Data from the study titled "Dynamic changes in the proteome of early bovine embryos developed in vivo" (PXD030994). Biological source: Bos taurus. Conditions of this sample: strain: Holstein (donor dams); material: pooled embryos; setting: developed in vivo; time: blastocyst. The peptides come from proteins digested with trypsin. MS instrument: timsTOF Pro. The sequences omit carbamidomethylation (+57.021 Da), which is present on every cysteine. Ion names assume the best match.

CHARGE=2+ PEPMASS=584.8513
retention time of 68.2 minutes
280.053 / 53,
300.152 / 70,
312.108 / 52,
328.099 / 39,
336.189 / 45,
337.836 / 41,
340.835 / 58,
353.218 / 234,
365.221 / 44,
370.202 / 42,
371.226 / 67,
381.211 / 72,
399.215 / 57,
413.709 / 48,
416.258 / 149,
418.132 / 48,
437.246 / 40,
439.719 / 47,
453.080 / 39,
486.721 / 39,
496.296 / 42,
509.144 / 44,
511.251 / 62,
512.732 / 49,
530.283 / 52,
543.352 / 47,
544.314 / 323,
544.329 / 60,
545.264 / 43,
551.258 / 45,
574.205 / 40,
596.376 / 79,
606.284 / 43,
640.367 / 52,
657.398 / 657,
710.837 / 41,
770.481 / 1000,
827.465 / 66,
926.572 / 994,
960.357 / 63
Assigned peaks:
300.15 b3
370.20 int(LQQ)
381.21 b4-H2O
416.26 y3
544.31 y4
640.37 y5-NH3
657.40 y5
770.48 y6
926.57 y8
Ranking:
1. EIGVLLQQLR (confidence 99%)
Modifications: none | Formula: C52H93N15O15 | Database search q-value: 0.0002 | Source protein: CCA tRNA nucleotidyltransferase 1, mitochondrial (TRNT1, A0A3Q1MPE4) | Protein positions: 420-429 | Protein's organism: Bos taurus | Precursor neutral mass: 1167.688 Da